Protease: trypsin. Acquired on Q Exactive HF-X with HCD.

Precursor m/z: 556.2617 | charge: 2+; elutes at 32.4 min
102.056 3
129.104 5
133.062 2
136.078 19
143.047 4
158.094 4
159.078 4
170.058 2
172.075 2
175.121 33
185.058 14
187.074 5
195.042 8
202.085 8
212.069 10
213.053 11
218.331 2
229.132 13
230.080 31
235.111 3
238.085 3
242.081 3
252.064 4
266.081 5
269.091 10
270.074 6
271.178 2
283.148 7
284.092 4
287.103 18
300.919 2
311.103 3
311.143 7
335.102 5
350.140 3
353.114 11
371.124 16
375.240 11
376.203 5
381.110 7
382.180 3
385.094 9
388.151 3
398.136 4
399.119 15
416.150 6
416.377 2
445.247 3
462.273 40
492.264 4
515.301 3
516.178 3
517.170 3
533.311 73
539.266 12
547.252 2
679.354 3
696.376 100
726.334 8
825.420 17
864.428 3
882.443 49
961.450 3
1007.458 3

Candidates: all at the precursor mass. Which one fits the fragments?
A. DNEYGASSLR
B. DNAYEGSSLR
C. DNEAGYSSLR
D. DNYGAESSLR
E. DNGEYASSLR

DNGEYASSLR (E). Matched b and y ions: 6 for A, 5 for B, 5 for C, 5 for D and 9 for E.

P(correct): 99%
Explained peaks: imm. E = 102.06, imm. Y = 136.08, y1-NH3 = 158.09, internal AS = 159.08, internal NG = 172.08, y1 = 175.12, internal GE = 187.07, a2 = 202.09, b2-H2O = 212.07, b2-NH3 = 213.05, b2 = 230.08, internal YA = 235.11, b3-H2O = 269.09, b3-NH3 = 270.07, y2-NH3 = 271.18, b3 = 287.10, internal GEY = 350.14, y3 = 375.24, a4 = 388.15, b4-H2O = 398.14, b4-NH3 = 399.12, b4 = 416.15, y4-NH3 = 445.25, y4 = 462.27, y5-H2O = 515.30, y5 = 533.31, parent-H2O^2 = 547.25, y6-NH3 = 679.35, y6 = 696.38, y7 = 825.42, y8-H2O = 864.43, y8 = 882.44